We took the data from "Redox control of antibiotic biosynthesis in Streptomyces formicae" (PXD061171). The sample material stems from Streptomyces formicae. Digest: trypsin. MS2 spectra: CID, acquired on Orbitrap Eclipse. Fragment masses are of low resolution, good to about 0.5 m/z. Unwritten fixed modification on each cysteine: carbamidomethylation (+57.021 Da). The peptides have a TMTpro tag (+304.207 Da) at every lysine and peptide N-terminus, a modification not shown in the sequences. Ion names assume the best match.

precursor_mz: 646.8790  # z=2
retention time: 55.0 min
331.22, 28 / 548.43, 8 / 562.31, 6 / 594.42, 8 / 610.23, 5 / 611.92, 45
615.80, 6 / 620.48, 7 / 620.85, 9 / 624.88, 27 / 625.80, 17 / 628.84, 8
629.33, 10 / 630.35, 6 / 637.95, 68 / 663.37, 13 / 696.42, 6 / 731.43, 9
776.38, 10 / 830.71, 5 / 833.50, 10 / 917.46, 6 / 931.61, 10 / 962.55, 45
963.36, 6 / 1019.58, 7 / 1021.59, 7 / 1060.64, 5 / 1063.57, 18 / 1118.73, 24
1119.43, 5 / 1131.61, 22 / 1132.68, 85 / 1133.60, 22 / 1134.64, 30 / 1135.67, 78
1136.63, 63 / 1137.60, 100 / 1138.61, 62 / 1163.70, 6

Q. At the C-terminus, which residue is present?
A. Arginine, written R.

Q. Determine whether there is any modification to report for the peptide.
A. No modifications to list.

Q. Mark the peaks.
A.
ion	m/z
y3	331.22
b3	562.31
precursor-18^2	637.95
b4	663.37
y7	731.43
b5	776.38
b6	833.50
y9	931.61
b7	962.55
b7 13C	963.36
b8	1019.58
b9	1118.73

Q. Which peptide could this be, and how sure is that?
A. GTVTLGEGVR
Conf.: 99%

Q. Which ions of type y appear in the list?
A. y3, y7 and y9.

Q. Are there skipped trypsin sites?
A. Missed cleavages: none.

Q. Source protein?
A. ATPase component of ABC transporter (KY5_0005c, A0A291QNM4), residues 436 to 445.